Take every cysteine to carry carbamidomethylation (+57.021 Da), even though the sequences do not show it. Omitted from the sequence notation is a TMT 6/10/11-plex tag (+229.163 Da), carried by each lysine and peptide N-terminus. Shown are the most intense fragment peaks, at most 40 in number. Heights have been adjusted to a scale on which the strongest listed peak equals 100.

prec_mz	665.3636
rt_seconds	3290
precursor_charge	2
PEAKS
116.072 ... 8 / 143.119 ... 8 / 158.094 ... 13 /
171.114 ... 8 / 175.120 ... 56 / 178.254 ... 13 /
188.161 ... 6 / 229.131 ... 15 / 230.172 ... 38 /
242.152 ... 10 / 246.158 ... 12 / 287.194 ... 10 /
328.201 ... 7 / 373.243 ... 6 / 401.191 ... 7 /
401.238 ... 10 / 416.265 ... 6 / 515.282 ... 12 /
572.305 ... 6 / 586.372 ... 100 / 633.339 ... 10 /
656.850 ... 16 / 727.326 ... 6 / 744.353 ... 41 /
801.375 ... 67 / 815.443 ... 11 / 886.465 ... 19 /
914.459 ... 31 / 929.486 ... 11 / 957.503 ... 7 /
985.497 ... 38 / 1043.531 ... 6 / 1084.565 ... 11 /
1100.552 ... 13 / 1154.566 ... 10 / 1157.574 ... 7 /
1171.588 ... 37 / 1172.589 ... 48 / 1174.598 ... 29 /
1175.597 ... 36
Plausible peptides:
  GNNGGDGLAVAR (prob. 99%)
Elemental formula: C51[13C]4H93N18[15N]O19 | Source protein: Bifunctional NAD(P)H-hydrate repair enzyme (nnrD, B8G279) | Protein positions: 62-73 | Measured neutral mass: 1328.713 Da | Residues the ladder does not order: G5-D6
Annotation: y6 586.372 | b7 801.375 | y1 175.120 | b6 744.353 | b9 985.497 | cleaved tag 230.172 | b8 914.459 | a8 886.465 | prec-NH3 2+ 656.850 | y2-NH3 229.131 | y1-NH3 158.094 | y2 246.158 | b3 515.282 | y9 815.443 | b10 1084.565 | y10 929.486 | b2 401.238 | internal GLA 242.152 | b1 287.194 | internal GL-CO 143.119 | internal GL 171.114 | y3-NH3 328.201 | a9 957.503 | b6-NH3 727.326 | y4 416.265 | y11 1043.531 | b4 572.305 | a2 373.243

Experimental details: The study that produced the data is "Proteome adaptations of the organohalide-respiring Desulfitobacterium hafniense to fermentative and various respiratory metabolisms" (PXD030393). Organism(s): Desulfitobacterium hafniense DCB-2. The sample: strain: DCB-2; material: cells; extract: OFF-Gel peptide fraction; fraction: 07. Digested with trypsin. The fragmentation method was HCD, and the measurements were made on Orbitrap Fusion Lumos.